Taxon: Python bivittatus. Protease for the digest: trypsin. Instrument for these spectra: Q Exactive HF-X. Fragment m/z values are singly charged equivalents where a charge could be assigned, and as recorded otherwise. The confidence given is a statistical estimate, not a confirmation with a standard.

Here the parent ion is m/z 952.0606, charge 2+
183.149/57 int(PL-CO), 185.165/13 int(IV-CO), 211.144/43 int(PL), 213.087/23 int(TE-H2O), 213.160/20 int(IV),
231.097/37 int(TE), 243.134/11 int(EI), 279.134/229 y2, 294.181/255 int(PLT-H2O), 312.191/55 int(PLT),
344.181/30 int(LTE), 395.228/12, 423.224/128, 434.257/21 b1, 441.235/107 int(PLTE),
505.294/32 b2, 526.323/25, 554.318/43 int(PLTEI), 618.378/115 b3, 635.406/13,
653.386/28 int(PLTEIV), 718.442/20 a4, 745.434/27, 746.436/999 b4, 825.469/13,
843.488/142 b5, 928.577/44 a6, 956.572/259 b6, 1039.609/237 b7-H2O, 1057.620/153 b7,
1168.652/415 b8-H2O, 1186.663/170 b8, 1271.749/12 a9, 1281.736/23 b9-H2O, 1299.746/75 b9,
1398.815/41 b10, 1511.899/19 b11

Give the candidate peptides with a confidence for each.
[TMTpro]-EALQPLTEIVLIPY (0.99)

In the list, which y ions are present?
y2.